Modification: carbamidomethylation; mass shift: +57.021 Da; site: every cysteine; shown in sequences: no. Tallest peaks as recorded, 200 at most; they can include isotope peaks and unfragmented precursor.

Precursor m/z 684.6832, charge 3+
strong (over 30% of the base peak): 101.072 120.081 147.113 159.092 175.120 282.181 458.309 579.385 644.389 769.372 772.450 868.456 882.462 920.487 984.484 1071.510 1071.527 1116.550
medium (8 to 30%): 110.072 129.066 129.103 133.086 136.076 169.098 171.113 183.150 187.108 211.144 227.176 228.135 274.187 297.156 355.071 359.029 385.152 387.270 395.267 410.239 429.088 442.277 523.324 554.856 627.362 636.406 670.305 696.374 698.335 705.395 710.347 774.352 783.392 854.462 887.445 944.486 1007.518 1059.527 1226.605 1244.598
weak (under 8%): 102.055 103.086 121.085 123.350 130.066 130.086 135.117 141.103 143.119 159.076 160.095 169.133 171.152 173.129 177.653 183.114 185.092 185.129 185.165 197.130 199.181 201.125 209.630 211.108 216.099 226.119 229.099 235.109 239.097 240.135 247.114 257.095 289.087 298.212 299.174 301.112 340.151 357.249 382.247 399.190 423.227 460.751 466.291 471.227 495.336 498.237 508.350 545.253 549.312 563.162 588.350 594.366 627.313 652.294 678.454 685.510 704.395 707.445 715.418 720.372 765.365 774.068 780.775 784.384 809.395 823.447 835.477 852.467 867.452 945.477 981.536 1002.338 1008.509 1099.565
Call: VPATEAEALVSPLM(+15.99)GFFEK [confident, 99%]
Mods: oxidation on M14; Calculated mass: 2051.0285 Da; Error: -0.4 ppm; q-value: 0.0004; From protein: Rab GDP dissociation inhibitor (Tb03.48K5.180, Q582R7); Position in protein: 118-136; Precursor neutral mass: 2051.028 Da; Residues the ladder does not order: V1-P2, A3-E7, G15-F16, F17-E18
Assignments: 102.055 Imm-E, 120.081 Imm-F, 121.085 Imm-F 13C, 129.103 y1-H2O, 130.066 y2-NH3 2+, 130.086 y1-NH3, 147.113 y1, 169.133 a2, 197.130 b2, 399.190 int. PATE, 423.227 y3, 627.313 y5, 698.335 b7, 769.372 b8, 774.352 y6, 854.462 a9, 882.462 b9, 887.445 y7, 920.487 y8-CH4SO, 981.536 b10, 984.484 y8, 1007.518 y9-CH4SO, 1071.510 y9

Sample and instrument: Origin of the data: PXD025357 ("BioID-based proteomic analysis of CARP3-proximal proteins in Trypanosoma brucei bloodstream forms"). Sampled organism(s): Trypanosoma brucei. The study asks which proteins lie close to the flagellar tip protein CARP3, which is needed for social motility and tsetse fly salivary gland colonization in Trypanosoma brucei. Enzyme: trypsin. Instrument: Q Exactive. Processing: isotope clusters collapsed and converted to charge 1; other peaks left as measured.